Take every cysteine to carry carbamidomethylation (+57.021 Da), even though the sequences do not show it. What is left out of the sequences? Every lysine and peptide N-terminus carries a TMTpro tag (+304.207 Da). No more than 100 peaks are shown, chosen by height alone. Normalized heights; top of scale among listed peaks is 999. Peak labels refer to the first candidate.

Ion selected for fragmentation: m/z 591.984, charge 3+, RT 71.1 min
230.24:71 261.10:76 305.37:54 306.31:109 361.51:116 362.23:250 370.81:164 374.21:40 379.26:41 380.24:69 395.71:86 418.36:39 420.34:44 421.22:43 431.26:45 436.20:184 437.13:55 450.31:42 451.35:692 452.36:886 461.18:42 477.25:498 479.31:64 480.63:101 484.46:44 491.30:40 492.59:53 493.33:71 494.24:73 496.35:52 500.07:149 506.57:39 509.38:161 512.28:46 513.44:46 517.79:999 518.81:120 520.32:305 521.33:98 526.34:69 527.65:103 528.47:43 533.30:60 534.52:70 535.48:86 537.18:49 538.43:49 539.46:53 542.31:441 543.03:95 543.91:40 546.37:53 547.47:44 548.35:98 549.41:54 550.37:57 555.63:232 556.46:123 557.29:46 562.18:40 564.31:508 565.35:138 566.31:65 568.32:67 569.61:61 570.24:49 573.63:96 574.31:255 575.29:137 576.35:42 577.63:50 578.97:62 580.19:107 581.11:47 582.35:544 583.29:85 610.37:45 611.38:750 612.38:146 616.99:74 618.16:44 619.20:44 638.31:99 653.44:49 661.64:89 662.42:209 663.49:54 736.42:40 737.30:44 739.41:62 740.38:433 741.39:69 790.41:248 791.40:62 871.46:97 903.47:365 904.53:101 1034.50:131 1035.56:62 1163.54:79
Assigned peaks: 306.31 (y2++), 370.81 (y3++), 395.71 (b4++), 420.34 (b1), 436.20 (y4++), 451.35 (y1), 452.36 (b5++), 517.79 (b6++), 533.30 (b2), 582.35 (b7++), 611.38 (y2), 612.38 (y2 iso1), 662.42 (b3 or b8++), 740.38 (y3), 741.39 (y3 iso1), 790.41 (b4), 791.40 (b4 iso1), 871.46 (y4), 903.47 (b5), 904.53 (b5 iso1), 1034.50 (b6), 1035.56 (b6 iso1), 1163.54 (b7)
Hits: {"DLEQLMECK": 0.99}
PTMs: only the fixed ones
Share of listed intensity explained: 48%
Bonds covered: 7 of 8
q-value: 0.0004
Source protein: Intraflagellar transport protein 81 homolog (IFT81, Q8WYA0)
Position in protein: 641-649
Residues the ladder does not order: E3-Q4

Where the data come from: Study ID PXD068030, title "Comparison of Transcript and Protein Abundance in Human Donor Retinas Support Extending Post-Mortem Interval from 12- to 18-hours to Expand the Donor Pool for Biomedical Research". The sample originates from Homo sapiens. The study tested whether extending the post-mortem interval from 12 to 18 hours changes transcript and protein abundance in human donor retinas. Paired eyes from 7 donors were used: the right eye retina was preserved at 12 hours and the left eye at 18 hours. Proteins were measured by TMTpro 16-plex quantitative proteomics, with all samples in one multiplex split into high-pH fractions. The digesting enzyme was trypsin. Spectra from Orbitrap Eclipse, fragmentation method CID. Fragments were measured at unit resolution, so match them within 0.5 m/z.